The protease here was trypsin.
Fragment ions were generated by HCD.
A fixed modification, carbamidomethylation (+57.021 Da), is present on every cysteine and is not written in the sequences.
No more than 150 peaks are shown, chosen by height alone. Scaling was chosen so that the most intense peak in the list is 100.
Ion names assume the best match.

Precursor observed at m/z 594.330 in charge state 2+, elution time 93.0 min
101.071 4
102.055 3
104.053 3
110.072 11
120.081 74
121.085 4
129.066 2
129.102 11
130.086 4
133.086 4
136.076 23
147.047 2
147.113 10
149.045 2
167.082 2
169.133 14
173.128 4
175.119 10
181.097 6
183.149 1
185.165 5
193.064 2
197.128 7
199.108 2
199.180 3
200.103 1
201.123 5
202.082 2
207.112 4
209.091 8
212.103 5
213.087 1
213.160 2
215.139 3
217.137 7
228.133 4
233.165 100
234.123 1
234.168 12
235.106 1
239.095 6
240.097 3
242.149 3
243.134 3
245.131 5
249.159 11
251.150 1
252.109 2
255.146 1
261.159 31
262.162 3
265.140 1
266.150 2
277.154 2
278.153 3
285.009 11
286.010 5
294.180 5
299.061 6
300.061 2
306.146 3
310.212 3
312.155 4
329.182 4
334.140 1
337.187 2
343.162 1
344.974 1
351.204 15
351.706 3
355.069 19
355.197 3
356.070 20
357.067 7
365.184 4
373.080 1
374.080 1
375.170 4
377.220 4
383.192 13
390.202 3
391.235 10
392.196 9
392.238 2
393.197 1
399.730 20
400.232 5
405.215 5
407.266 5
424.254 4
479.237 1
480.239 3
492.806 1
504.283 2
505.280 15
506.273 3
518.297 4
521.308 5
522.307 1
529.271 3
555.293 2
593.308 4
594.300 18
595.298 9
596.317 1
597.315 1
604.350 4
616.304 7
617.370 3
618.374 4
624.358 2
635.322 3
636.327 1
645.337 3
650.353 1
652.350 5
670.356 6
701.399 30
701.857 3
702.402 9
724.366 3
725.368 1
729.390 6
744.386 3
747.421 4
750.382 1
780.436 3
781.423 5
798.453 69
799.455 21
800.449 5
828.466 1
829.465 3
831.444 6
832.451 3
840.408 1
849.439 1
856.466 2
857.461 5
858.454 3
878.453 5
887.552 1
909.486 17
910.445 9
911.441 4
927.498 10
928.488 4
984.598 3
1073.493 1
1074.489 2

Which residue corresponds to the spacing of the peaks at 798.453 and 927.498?
Delta = 129.045; match: glutamate (E) (residue mass 129.043).

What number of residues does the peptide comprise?
10 residues long.

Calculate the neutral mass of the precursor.
Neutral mass: 1186.645 Da; formula: (m/z − 1.00728) × 2.

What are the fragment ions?
y1	147.113
y2	278.153
y3	392.196
y4	505.280
y5	604.350
y6	701.399
y6++	351.204
y7	798.453
y7++	399.730
y8	927.498
b2	261.159
b3	390.202
y1-H2O	129.102
y1-NH3	130.086
y3-NH3	375.170
y7-NH3	781.423
y8-H2O	909.486
a2	233.165
internal PV-CO	169.133
internal VL-CO	185.165
internal PV	197.128
internal VL	213.160
internal IE-CO	215.139
internal LN	228.133
internal IE	243.134
internal PPV	294.180
internal PVL	310.212
internal PPVL	407.266
internal PVLN	424.254
internal PPVLN	521.308
internal PVLNM	555.293
internal PPVLNM	652.350
imm. E	102.055
imm. M	104.053
imm. F	120.081
imm. F iso1	121.085
a2 iso1	234.168
b2 iso1	262.162
y6++ iso1	351.706
y3 iso1	393.197
y7++ iso1	400.232
internal PPVLN iso1	522.307
y6 iso1	702.402
y7 iso1	799.455

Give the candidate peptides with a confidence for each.
FIEPPVLNMK
Reliability: 99%

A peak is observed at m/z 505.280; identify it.
m/z 505.280 is y4: the last 4 residues (LNMK), charge 1+.

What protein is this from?
Dynein axonemal heavy chain 2 (DNAH2, Q9P225), residues 3816 to 3825.

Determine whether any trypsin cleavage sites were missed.
None.

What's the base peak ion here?
The identity of the m/z 233.165 peak is a2: the first 2 residues (FI), charge 1+, minus CO.